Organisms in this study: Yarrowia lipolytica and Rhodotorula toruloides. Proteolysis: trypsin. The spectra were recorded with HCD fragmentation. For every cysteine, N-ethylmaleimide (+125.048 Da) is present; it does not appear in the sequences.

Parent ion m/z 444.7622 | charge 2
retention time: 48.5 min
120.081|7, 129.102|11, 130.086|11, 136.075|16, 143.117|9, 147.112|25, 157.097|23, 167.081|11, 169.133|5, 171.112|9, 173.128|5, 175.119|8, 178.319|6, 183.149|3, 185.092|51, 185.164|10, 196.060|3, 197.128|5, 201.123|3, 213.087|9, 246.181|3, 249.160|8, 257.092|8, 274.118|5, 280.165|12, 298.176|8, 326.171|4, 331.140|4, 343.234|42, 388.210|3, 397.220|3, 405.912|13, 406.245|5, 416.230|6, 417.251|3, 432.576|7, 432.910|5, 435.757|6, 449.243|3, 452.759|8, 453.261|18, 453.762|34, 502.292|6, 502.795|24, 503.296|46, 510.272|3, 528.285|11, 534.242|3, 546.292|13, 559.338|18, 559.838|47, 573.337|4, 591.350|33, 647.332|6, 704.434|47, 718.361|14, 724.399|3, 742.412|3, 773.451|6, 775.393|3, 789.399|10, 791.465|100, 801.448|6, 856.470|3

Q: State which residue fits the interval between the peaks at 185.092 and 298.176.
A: The difference is 113.084, which corresponds to leucine or isoleucine (L/I), residue mass 113.084.

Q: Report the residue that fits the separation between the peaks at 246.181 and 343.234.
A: A difference of 97.053 is observed; it matches proline (P), residue mass 97.053.

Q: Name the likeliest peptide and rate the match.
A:
1. PSIFTPVK (almost certain)

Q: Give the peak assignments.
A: 120.081 immonium F; 129.102 y1-H2O; 130.086 y1-NH3; 147.112 y1; 157.097 a2; 167.081 b2-H2O; 169.133 int(PV-CO); 173.128 int(SI-CO); 185.092 b2; 197.128 int(PV); 201.123 int(SI); 246.181 y2; 280.165 b3-H2O; 298.176 b3; 343.234 y3; 435.757 parent-H2O 2+; 528.285 b5-H2O; 546.292 b5; 573.337 y5-H2O; 591.350 y5; 704.434 y6; 724.399 b7-H2O; 742.412 b7; 773.451 y7-H2O; 791.465 y7

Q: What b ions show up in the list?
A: b2, b3, b5 and b7.

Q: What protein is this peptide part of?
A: RHTO0S01e14356g1_1 (RHTO0S_01e14356g, A0A061AMZ7, Rhodotorula toruloides), residues 44 to 51 (not unique: other genes encoding it, 1).

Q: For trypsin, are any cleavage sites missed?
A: No, none.